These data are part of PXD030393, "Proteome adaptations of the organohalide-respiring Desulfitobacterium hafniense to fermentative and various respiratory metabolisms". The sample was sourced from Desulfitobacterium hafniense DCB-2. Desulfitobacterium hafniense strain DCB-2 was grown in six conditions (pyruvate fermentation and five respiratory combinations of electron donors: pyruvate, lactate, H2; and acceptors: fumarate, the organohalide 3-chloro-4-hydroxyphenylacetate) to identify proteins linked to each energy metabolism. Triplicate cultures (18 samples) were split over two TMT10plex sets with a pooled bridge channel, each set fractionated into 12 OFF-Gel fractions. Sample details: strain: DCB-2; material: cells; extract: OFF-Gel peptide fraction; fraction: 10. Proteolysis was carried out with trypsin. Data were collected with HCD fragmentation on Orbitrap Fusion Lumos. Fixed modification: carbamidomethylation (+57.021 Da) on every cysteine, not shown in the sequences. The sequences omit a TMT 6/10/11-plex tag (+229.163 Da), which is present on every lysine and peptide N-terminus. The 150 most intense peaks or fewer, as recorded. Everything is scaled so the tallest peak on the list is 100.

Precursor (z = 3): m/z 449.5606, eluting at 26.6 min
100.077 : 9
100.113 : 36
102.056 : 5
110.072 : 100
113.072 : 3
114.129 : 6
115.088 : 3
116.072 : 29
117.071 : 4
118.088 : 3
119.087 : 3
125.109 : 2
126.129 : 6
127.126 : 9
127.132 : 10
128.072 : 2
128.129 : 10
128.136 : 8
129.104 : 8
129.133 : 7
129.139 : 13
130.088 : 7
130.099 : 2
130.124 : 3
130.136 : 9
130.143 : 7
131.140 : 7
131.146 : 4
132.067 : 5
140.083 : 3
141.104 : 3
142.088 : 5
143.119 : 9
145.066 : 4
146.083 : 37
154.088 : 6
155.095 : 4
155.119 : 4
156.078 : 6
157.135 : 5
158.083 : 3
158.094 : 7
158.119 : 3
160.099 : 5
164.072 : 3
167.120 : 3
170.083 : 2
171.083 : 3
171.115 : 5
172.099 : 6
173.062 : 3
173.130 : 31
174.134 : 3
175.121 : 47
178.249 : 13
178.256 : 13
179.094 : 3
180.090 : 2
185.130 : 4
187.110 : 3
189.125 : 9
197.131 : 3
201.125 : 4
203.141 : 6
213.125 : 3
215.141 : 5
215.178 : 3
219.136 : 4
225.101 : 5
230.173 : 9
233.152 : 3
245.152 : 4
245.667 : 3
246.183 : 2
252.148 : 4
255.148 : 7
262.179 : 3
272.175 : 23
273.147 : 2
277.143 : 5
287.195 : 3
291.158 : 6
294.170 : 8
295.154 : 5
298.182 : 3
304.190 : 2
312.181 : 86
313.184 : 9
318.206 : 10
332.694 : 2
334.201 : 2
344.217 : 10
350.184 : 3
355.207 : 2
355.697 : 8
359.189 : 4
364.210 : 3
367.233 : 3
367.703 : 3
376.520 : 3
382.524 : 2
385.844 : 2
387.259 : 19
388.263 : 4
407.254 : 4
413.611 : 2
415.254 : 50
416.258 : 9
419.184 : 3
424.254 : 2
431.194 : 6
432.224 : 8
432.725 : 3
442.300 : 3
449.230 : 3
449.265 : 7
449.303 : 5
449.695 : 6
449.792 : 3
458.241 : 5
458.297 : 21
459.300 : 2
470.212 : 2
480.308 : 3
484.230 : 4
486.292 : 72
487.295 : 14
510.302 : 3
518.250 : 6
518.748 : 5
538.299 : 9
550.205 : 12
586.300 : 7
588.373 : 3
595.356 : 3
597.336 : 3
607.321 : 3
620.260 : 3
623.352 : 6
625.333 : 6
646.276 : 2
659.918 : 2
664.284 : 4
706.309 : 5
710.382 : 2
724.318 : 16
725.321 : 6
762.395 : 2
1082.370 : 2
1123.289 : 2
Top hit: GGAAHSH[+15.9949]GDHR - 0.90
Modified residues: oxidation on H7
Chemical formula: C51[13C]4H84N21[15N]O18
Theoretical neutral mass: 1345.6438 Da
Explained intensity: 53%
Bond coverage: 9 of 10
Source protein: 3-phosphoshikimate 1-carboxyvinyltransferase (aroA, B8G2R0)
Taxon: Desulfitobacterium hafniense
Observed mass: 1345.660 Da
Order not shown by the fragments: G8-D9
Labelled peaks: 110.07 imm. H, 126.13 reporter ion, 127.13 reporter ion, 127.13 reporter ion, 128.13 reporter ion, 128.14 reporter ion, 129.13 reporter ion, 129.14 reporter ion, 130.14 reporter ion, 130.14 reporter ion, 131.14 reporter ion, 131.15 reporter ion, 158.09 y1-NH3, 175.12 y1, 225.10 internal HS, 230.17 cleaved tag, 287.20 b1, 294.17 y2-H2O, 295.15 y2-NH3, 312.18 y2, 313.18 y2 M+1, 344.22 b2, 355.70 b6(2+), 387.26 a3, 388.26 a3 M+1, 415.25 b3, 416.26 b3 M+1, 431.19 y7(2+), 432.22 b7(2+), 432.73 b7(2+) M+1, 458.30 a4, 459.30 a4 M+1, 484.23 y4, 486.29 b4, 487.30 b4 M+1, 518.25 b9(2+), 518.75 b9(2+) M+1, 595.36 a5, 620.26 y5-NH3, 623.35 b5, 706.31 y6-H2O, 710.38 b6, 724.32 y6, 725.32 y6 M+1